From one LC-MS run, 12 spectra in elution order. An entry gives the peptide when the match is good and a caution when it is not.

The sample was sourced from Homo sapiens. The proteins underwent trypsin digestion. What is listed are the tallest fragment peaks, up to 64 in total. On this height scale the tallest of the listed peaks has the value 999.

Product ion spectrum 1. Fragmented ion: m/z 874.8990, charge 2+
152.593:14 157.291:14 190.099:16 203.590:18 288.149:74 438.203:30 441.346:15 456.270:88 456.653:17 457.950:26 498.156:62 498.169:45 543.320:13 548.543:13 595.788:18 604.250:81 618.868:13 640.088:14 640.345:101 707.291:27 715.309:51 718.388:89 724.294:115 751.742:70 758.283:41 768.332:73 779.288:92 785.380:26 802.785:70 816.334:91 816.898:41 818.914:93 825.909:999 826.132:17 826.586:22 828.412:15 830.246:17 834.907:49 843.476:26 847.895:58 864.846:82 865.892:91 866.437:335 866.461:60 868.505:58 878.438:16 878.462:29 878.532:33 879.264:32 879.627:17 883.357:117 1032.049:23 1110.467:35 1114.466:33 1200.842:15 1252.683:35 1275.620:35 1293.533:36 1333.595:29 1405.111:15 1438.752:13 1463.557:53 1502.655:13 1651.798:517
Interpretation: S[+79.9663]KSDGEAKPEPSPSPR
Confidence: moderate
Lower-ranked matches: SKS[+79.9663]DGEAKPEPSPSPR (very weak)
These differ only in where the modification sits.
Protein: DNA (cytosine-5)-methyltransferase 1 (DNMT1, P26358) | Precursor neutral mass: 1747.783 Da
Peak identities under the best match: 498.156 b4 | 640.345 y6 | 785.380 b8-98 | 825.909 precursor-98^2 | 865.892 precursor-18^2 | 866.437 y8 | 883.357 b8 | 1293.533 b12

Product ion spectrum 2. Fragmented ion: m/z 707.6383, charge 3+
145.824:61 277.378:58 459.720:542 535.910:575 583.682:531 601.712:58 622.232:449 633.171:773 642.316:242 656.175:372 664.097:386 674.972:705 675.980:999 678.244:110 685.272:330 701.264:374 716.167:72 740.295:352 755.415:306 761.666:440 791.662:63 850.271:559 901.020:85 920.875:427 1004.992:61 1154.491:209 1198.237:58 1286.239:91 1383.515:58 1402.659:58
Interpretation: VRPSSDLNNS[+79.9663]TGQS[+79.9663]PHHK
Confidence: weak
Lower-ranked matches: VRPSSDLNNST[+79.9663]GQS[+79.9663]PHHK (very weak)
These differ only in where the modification sits.
Precursor neutral mass: 2119.893 Da
Peak identities under the best match: 642.316 b6 | 674.972 precursor-98^3 | 685.272 y5 | 740.295 y12^2 | 755.415 b7 | 1154.491 y10-98

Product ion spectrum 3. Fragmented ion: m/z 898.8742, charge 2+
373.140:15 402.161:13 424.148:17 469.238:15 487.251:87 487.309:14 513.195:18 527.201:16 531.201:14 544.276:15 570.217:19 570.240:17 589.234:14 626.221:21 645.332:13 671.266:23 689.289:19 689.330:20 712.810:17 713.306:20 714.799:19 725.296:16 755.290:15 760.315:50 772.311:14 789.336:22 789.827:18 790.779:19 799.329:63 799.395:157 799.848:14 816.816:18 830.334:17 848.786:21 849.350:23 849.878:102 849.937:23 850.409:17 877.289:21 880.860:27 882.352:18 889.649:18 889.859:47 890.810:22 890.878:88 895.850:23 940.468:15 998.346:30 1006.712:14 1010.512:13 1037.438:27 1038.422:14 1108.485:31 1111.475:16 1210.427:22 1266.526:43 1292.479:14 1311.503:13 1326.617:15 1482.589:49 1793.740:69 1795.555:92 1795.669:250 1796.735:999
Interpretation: AEGDSAGTAGT[+79.9663]PGGTPAGDK
Confidence: strong
Lower-ranked matches: none
Chemical formula: C68H110N21O34P | Calculated monoisotopic mass: 1795.7262 Da | Share of listed intensity explained: 62% | Protein: SWI/SNF-related matrix-associated actin-dependent regulator of chromatin subfamily D member 2 (SMARCD2, Q92925) | Precursor neutral mass: 1795.734 Da
Peak identities: 373.140 b4 | 469.238 y5-18 | 487.251 y5 | 513.195 b6-18 | 531.201 b6 | 570.217 b7-18 | 645.332 y7 | 671.266 b8-18 | 689.289 b8 | 712.810 y16^2 | 713.306 y16^2+i | 760.315 b9 | 789.827 y18-18^2 | 799.329 b10-18 | 799.395 y9 | 849.878 precursor-98^2 | 889.859 precursor-18^2 | 998.346 b11 | 1010.512 y12-98 | 1037.438 y11 | 1108.485 y12 | 1111.475 b14-98 | 1266.526 y14 | 1292.479 b15-18 | 1326.617 y16-98 | 1796.735 precursor

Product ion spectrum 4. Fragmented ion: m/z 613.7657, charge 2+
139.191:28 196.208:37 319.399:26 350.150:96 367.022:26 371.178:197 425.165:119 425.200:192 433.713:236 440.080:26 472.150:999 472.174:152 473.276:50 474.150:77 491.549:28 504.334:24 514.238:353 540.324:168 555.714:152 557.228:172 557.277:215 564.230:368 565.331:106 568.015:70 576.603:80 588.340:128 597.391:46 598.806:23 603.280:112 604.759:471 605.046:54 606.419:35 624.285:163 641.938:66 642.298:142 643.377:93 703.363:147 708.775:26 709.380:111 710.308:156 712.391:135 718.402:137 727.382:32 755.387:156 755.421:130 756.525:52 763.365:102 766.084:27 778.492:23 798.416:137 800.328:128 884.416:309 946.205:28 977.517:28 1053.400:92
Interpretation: VY[+79.9663]ELQSHDR
Confidence: very strong
Lower-ranked matches: none
Chemical formula: C49H76N15O20P | Calculated monoisotopic mass: 1225.5129 Da | Share of listed intensity explained: 48% | Protein: Zinc finger protein 106 (ZNF106, Q9H2Y7) | Precursor neutral mass: 1225.517 Da
Peak identities: 433.713 y7-18^2 | 472.150 b3 | 514.238 y4 | 555.714 y8-17^2 | 564.230 y8^2 | 604.759 precursor-18^2 | 624.285 y5-18 | 642.298 y5 | 755.387 y6 | 800.328 b6 | 884.416 y7

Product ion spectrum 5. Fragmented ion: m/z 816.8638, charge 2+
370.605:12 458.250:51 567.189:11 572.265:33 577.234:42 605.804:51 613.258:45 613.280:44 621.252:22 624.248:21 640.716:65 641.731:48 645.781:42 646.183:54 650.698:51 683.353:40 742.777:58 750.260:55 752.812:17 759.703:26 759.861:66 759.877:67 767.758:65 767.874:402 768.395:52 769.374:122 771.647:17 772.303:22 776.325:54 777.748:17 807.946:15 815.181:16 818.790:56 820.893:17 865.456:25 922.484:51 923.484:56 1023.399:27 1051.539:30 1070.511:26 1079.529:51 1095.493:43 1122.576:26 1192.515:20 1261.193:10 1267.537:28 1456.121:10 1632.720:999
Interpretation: GTGGAS[+79.9663]AEGGPTGLAHGR
Confidence: moderate
Lower-ranked matches: GT[+79.9663]GGASAEGGPTGLAHGR (very weak)
These differ only in where the modification sits.
Protein: Zinc finger protein 503 (ZNF503, Q96F45) | Precursor neutral mass: 1631.713 Da
Peak identities under the best match: 613.258 b8-98 | 750.260 b9-18 | 767.874 precursor-98^2 | 865.456 y9 | 922.484 y10 | 923.484 y10+i | 1051.539 y11 | 1095.493 b14-98 | 1122.576 y12 | 1632.720 precursor

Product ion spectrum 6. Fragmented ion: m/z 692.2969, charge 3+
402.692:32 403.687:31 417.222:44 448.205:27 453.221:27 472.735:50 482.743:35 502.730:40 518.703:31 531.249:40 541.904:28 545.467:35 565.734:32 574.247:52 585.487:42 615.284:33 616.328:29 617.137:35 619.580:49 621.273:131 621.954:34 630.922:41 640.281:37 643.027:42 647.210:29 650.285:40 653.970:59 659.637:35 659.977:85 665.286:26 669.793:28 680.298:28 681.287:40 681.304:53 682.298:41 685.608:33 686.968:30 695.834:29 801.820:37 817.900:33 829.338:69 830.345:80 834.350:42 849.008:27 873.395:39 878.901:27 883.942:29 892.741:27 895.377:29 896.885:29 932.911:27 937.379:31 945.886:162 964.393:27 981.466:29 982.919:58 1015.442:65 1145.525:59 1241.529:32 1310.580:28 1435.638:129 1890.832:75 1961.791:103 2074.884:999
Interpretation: IAC[+57.0215]KS[+79.9663]PPPESVDT[+79.9663]PTSTK
Confidence: weak
Lower-ranked matches: IAC[+57.0215]KS[+79.9663]PPPESVDTPTS[+79.9663]TK (very weak); IAC[+57.0215]KS[+79.9663]PPPESVDTPT[+79.9663]STK (very weak); IAC[+57.0215]KS[+79.9663]PPPESVDTPTST[+79.9663]K (very weak)
These differ only in where the modification sits.
Protein: Proliferation marker protein Ki-67 (MKI67, P46013) | Precursor neutral mass: 2073.869 Da
Peak identities under the best match: 417.222 b8-98^2 | 565.734 b10-17^2 | 574.247 b10^2 | 616.328 y6-98 | 621.273 y11^2 | 630.922 y16^3 | 659.637 precursor-98^3 | 669.793 y12^2 | 681.287 b12^2 | 801.820 y14^2 | 829.338 y7 | 834.350 b7 | 896.885 y16-98^2 | 937.379 y16-17^2 | 945.886 y16^2 | 1015.442 y9 | 1241.529 y11 | 1435.638 y13 | 1961.791 y17 | 2074.884 precursor

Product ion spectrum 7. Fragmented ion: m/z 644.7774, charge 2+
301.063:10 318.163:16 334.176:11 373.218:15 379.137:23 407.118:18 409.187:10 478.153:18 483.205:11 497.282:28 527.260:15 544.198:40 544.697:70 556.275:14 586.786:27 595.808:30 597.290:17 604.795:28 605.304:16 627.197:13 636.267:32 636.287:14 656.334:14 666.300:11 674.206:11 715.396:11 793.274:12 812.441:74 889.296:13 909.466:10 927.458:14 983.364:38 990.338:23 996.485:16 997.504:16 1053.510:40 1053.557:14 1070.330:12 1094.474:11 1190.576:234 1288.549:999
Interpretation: HGS[+79.9663]DPAFAPGPR
Confidence: strong
Lower-ranked matches: none
Chemical formula: C53H78N17O19P | Calculated monoisotopic mass: 1287.5398 Da | Share of listed intensity explained: 63% | Protein: Protein FAM83H (FAM83H, Q6ZRV2) | Precursor neutral mass: 1287.540 Da
Peak identities: 379.137 b4-98 | 497.282 y5 | 527.260 y11-98^2 | 627.197 b6-18 | 636.267 precursor-17^2 | 715.396 y7 | 812.441 y8 | 909.466 y9-18 | 927.458 y9 | 996.485 y10-98 | 1053.510 y11-98 | 1094.474 y10 | 1288.549 precursor

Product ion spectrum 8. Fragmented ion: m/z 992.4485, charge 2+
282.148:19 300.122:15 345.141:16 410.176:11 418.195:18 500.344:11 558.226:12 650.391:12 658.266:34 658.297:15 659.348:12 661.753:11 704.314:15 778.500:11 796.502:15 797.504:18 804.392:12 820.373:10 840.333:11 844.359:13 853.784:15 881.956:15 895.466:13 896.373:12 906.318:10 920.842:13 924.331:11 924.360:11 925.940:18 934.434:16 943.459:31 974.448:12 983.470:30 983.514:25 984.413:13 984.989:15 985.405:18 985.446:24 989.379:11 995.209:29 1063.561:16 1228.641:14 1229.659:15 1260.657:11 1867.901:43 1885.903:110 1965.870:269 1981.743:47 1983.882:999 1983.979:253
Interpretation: ETNT[+79.9663]ETPAPS[+79.9663]PTVVRPK
Confidence: weak
Lower-ranked matches: ETNTET[+79.9663]PAPS[+79.9663]PTVVRPK (weak)
These differ only in where the modification sits.
Protein: Protein KIBRA (WWC1, Q8IX03) | Precursor neutral mass: 1982.882 Da
Peak identities under the best match: 345.141 b3 | 658.266 b6-98 | 796.502 y7 | 820.373 y14^2 | 906.318 b8-18 | 924.331 b8 | 943.459 precursor-98^2 | 1228.641 y11 | 1983.882 precursor

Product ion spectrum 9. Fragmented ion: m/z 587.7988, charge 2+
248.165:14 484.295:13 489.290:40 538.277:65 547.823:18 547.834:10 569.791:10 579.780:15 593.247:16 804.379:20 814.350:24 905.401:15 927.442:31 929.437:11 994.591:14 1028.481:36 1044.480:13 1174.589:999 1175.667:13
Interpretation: IRVDY[+79.9663]SITK
Confidence: strong
Lower-ranked matches: none
Chemical formula: C49H84N13O18P | Calculated monoisotopic mass: 1173.5795 Da | Share of listed intensity explained: 83% | Protein: Transformer-2 protein homolog alpha (TRA2A, Q13595) | Precursor neutral mass: 1173.583 Da
Peak identities: 248.165 y2 | 484.295 b4 | 814.350 b6 | 905.401 y7 | 927.442 b7 | 1028.481 b8 | 1044.480 y8-17 | 1174.589 precursor

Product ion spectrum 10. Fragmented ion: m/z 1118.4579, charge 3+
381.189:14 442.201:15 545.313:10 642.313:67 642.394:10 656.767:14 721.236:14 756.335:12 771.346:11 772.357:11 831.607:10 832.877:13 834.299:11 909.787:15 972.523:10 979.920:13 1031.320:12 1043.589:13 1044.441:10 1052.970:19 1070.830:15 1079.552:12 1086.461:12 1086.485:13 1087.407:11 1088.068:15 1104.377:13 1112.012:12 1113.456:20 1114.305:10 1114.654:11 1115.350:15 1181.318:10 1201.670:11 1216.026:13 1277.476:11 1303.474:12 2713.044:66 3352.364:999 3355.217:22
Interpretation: ITETGAVKPTGEC[+57.0215]SGEQS[+79.9663]PDTNY[+79.9663]EPPGEDK
Confidence: very weak
Lower-ranked matches: ITETGAVKPTGEC[+57.0215]S[+79.9663]GEQS[+79.9663]PDTNYEPPGEDK (very weak); ITETGAVKPTGEC[+57.0215]S[+79.9663]GEQSPDTNY[+79.9663]EPPGEDK (very weak)
These differ only in where the modification sits.
Precursor neutral mass: 3352.352 Da
Peak identities under the best match: 642.313 y6 | 771.346 y7 | 1113.456 b21^2 | 1277.476 y22^2

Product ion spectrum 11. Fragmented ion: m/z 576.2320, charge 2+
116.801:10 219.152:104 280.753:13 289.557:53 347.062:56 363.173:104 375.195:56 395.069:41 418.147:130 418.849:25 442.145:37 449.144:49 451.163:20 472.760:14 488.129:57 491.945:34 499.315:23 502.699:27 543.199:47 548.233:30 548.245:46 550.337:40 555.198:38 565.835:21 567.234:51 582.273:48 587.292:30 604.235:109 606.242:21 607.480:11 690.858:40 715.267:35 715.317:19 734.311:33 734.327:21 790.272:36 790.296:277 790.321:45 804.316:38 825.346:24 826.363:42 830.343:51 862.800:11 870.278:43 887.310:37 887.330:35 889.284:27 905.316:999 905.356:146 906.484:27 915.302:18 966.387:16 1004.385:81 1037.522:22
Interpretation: FVDGEWY[+79.9663]R
Confidence: very strong
Lower-ranked matches: none
Chemical formula: C51H67N12O17P | Calculated monoisotopic mass: 1150.4485 Da | Share of listed intensity explained: 47% | Protein: Staphylococcal nuclease domain-containing protein 1 (SND1, Q7KZF4) | Precursor neutral mass: 1150.449 Da
Peak identities: 418.147 y2 | 502.699 y7^2 | 548.233 b5 | 734.311 b6 | 790.296 y5 | 887.310 y6-18 | 905.316 y6 | 1004.385 y7

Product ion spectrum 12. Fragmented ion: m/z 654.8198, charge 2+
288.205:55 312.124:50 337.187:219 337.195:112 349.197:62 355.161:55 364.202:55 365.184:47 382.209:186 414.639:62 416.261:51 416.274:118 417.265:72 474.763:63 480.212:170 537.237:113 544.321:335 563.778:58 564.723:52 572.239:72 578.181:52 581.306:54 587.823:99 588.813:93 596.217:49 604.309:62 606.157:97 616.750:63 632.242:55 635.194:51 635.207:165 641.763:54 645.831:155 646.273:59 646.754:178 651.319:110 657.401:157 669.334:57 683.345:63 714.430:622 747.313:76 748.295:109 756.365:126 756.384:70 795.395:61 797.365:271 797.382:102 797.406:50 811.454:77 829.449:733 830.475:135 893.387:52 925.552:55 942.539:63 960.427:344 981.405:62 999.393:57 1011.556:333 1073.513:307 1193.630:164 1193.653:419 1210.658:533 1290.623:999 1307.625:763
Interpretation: QAS[+79.9663]LDGLQQLR
Confidence: very strong
Lower-ranked matches: none
Chemical formula: C51H90N17O21P | Calculated monoisotopic mass: 1307.6235 Da | Share of listed intensity explained: 31% | Protein: TBC1 domain family member 25 (TBC1D25, Q3MII6) | Precursor neutral mass: 1307.625 Da
Peak identities: 288.205 y2 | 349.197 y6-17^2 | 382.209 b4-98 | 416.261 y3 | 544.321 y4 | 578.181 b5-17 | 635.207 b6-17 | 657.401 y5 | 714.430 y6 | 747.313 b7-18 | 748.295 b7-17 | 795.395 b8-98 | 811.454 y7-18 | 829.449 y7 | 893.387 b8 | 942.539 y8 | 1011.556 y9-98